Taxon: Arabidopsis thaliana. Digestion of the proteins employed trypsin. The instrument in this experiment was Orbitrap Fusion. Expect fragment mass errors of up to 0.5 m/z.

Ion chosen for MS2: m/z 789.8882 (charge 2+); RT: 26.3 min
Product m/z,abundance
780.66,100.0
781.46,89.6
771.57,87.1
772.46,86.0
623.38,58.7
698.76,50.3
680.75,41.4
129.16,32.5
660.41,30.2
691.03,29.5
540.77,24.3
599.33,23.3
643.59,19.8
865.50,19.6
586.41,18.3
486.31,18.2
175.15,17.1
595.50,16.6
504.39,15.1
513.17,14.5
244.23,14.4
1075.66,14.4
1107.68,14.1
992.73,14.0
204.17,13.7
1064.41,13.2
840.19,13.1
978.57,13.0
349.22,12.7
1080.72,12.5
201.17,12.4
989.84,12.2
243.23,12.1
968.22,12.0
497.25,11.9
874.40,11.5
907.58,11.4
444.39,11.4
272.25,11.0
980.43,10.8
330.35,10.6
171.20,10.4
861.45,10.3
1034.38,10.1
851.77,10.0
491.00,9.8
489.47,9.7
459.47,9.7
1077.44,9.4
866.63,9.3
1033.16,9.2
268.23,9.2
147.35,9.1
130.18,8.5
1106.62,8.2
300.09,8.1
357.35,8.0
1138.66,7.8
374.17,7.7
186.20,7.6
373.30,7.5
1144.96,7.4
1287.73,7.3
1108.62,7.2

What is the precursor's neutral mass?
(m/z − 1.00728) × 2 = 1577.762 Da.

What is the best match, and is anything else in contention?
TPSWELHELHSSR (confidence 99%)

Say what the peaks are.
[(171.20, "a2"), (175.15, "y1"), (244.23, "y2-18"), (268.23, "b3-18"), (349.22, "y3"), (486.31, "y4"), (491.00, "b8^2"), (599.33, "y5"), (691.03, "y11^2"), (780.66, "precursor-18^2"), (865.50, "y7"), (866.63, "y7 13C"), (978.57, "y8"), (980.43, "b8"), (1075.66, "b9-18"), (1107.68, "y9"), (1108.62, "y9 13C")]

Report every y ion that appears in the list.
y1, y3, y4, y5, y7, y8, y9 and y11.